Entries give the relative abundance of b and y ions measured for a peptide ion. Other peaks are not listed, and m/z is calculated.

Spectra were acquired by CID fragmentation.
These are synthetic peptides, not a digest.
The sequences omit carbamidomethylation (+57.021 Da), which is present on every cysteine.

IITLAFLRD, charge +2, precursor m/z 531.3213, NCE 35
227.175 170 b2
290.146 110 y2
328.223 80 b3
403.230 100 y3
418.237 60 y7²⁺
441.307 60 b4
464.803 999 b8²⁺
474.779 30 y8²⁺
512.344 180 b5
550.298 360 y4
621.336 330 y5
659.413 60 b6
734.420 130 y6
772.497 60 b7
835.467 789 y7
928.598 30 b8
948.551 20 y8

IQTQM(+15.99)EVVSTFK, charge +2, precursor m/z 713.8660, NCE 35
242.150 164 b2
294.181 54 y2
343.198 36 b3
395.229 73 y3
482.261 472 y4
581.329 236 y5
593.295 272 y10²⁺
618.292 36 b5
657.324 145 y11²⁺
680.398 73 y6
747.334 18 b6
809.440 73 y7
846.403 73 b7
945.471 182 b8
956.476 200 y8
1032.503 18 b9
1084.534 164 y9
1133.551 18 b10
1185.582 999 y10
1280.619 18 b11

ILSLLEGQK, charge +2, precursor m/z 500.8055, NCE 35
227.175 230 b2
314.207 50 b3
332.193 60 y3
387.721 20 y7²⁺
427.292 30 b4
444.263 20 y8²⁺
461.235 100 y4
540.376 40 b5
574.320 120 y5
669.418 40 b6
687.404 60 y6
774.436 999 y7
854.498 30 b8
887.520 40 y8

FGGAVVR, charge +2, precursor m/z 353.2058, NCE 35
175.119 80 y1
205.097 519 b2
251.161 10 y5²⁺
262.119 120 b3
274.187 300 y2
333.156 210 b4
373.256 430 y3
432.224 110 b5
444.293 110 y4
501.314 999 y5
531.293 30 b6
558.336 559 y6

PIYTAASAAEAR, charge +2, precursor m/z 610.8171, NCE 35
175.119 31 y1
211.144 104 b2
246.156 270 y2
373.693 62 y8²⁺
374.207 135 b3
375.199 114 y3
424.217 31 y9²⁺
446.236 239 y4
475.255 156 b4
505.749 146 y10²⁺
517.273 343 y5
546.292 375 b5
562.291 42 y11²⁺
604.305 291 y6
617.329 52 b6
675.342 999 y7
704.361 52 b7
746.379 864 y8
775.398 73 b8
846.436 83 b9
847.427 916 y9
975.478 135 b10
1010.490 593 y10
1046.515 62 b11

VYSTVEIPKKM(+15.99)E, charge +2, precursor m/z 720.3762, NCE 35
263.139 61 b2
295.096 45 y2
350.171 30 b3
423.191 91 y3
451.219 30 b4
495.270 30 y8²⁺
545.794 121 y9²⁺
550.287 61 b5
551.286 45 y4
573.332 45 b10²⁺
589.310 379 y10²⁺
646.850 151 b11²⁺
648.339 999 y5
670.842 197 y11²⁺
679.330 166 b6
761.423 318 y6
792.414 76 b7
889.467 15 b8
890.465 484 y7
989.534 166 y8
1090.581 76 y9
1145.656 166 b10
1177.613 151 y10

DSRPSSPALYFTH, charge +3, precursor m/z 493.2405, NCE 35
156.077 60 y1
202.600 30 y3²⁺
257.124 30 y2
284.132 130 y4²⁺
315.646 20 b6²⁺
340.674 290 y5²⁺
359.167 20 b3
364.172 130 b7²⁺
399.691 539 b8²⁺
404.193 360 y3
424.719 589 y7²⁺
456.220 999 b4
468.235 50 y8²⁺
511.751 60 y9²⁺
537.764 340 b10²⁺
543.252 20 b5
560.277 30 y10²⁺
567.256 899 y4
611.299 180 b11²⁺
630.284 270 b6
638.328 40 y11²⁺
661.822 50 b12²⁺
680.340 280 y5
681.844 110 y12²⁺
751.377 60 y6
798.374 280 b8
848.430 20 y7
911.458 70 b9

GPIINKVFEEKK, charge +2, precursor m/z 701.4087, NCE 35
268.166 240 b3
275.208 220 y2
381.250 100 b4
404.250 170 y3
435.266 10 b8²⁺
454.266 20 y7²⁺
495.293 90 b5
511.287 70 y8²⁺
533.293 160 y4
564.308 40 b10²⁺
567.830 420 y9²⁺
623.388 140 b6
624.372 170 y10²⁺
628.356 260 b11²⁺
672.898 230 y11²⁺
680.361 569 y5
722.456 310 b7
779.430 579 y6
869.524 270 b8
907.525 410 y7
998.567 549 b9
1021.568 989 y8
1127.609 999 b10
1134.652 549 y9
1247.736 110 y10
1255.704 430 b11

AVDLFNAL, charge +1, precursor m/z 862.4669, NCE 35
286.140 20 b3
399.224 40 b4
464.250 60 y4
546.292 200 b5
577.334 40 y5
660.335 190 b6
692.361 70 y6
731.372 999 b7

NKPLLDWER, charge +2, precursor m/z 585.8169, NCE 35
243.145 70 b2
464.748 60 y7²⁺
490.241 80 y3
528.795 40 y8²⁺
566.366 30 b5
605.268 40 y4
681.393 60 b6
718.352 40 y5
831.436 20 y6
928.489 999 y7
996.515 20 b8

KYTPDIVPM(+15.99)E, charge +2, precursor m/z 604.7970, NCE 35
295.096 20 y2
392.149 839 y3
393.213 170 b3
491.217 270 y4
531.270 60 b9²⁺
718.377 290 b6
719.328 80 y6
816.381 100 y7
817.445 999 b7
917.428 10 y8
1061.534 30 b9

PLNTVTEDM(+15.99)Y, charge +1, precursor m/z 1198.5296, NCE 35
426.235 150 b4
444.144 60 y3
525.303 350 b5
573.186 70 y4
626.351 180 b6
674.234 460 y5
755.393 420 b7
773.302 150 y6
870.420 999 b8
874.350 120 y7
988.393 140 y8
1017.456 340 b9
1101.477 30 y9